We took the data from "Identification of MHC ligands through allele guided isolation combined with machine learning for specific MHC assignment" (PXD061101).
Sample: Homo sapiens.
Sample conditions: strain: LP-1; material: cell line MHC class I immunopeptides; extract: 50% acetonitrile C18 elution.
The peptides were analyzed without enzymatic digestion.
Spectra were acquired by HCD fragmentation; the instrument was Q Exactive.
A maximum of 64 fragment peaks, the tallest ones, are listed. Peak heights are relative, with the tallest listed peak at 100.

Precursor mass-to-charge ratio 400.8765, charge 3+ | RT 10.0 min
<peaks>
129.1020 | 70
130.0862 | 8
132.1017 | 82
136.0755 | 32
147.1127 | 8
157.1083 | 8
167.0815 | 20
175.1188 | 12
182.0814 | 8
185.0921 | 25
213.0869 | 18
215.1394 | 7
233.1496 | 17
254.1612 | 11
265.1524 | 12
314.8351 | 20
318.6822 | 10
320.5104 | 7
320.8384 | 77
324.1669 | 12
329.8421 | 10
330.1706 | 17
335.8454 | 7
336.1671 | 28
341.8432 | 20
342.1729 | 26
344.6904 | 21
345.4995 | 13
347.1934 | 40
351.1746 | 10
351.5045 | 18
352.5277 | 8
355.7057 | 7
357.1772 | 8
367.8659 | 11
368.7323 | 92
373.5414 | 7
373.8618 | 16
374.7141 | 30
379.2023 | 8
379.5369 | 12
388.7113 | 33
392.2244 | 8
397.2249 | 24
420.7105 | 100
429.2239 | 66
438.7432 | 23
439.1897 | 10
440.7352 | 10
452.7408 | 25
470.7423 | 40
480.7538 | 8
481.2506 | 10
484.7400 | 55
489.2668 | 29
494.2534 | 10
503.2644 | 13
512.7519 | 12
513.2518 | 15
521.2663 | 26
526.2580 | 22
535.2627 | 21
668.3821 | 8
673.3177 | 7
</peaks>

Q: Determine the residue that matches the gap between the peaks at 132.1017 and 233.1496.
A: Peak-to-peak difference 101.0479; matches threonine (T), residue mass 101.0477.

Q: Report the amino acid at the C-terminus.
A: Leucine or isoleucine, i.e. L/I.

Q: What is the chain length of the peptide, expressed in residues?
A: The peptide has 10 residues.

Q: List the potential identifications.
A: RPRPEGM[Oxidation]QTL
ID confidence: 99%
Runners-up: n/a

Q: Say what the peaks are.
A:
mz,ion
132.1017,y1
215.1394,y2-H2O
233.1496,y2
254.1612,b2
318.6822,b5²⁺
347.1934,b6²⁺
420.7105,b7²⁺
484.7400,b8²⁺
526.2580,b9-H2O²⁺
535.2627,b9²⁺

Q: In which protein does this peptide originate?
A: DNA polymerase eta (POLH, Q9Y253), residues 695 to 704.

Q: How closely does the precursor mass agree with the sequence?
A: The m/z should be 400.8766 in theory, so the error is -0.3 ppm.